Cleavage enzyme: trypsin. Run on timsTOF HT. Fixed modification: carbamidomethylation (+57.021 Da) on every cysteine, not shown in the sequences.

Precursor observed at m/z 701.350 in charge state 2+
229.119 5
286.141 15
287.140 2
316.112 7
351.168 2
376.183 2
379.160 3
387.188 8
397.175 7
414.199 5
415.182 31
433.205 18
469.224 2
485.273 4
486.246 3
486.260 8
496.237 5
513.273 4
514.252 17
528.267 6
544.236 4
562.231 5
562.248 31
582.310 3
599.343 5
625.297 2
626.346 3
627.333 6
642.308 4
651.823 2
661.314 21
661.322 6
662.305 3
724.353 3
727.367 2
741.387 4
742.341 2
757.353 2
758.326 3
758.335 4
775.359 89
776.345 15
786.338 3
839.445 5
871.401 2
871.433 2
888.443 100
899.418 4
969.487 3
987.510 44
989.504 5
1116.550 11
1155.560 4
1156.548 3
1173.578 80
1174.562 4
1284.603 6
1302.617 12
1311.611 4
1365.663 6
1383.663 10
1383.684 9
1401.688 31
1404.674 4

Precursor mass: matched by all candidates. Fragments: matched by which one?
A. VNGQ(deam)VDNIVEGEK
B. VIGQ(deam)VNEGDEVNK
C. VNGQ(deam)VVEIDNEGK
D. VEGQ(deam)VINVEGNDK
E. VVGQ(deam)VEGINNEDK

Option D.

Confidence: very strong
Ion assignments:
y3+	376.183
y4+	433.205
y5+	562.248
y6+	661.314
y7+	775.359
y8+	888.443
y9+	987.510
y10+	1116.550
y11+	1173.578
y12+	1302.617
b2+	229.119
b3+	286.141
b4+	415.182
b5+	514.252
b6+	627.333
b7+	741.387
b9+	969.487
y5-H2O+	544.236
y7-H2O+	757.353
y7-NH3+	758.335
y11-H2O+	1155.560
y11-NH3+	1156.548
y12-H2O+	1284.603
b4-H2O+	397.175
b5-H2O+	496.237
b7-NH3+	724.353
a4+	387.188
a5+	486.260
a6+	599.343
parent+	1401.688
EGQ(deam) internal	316.112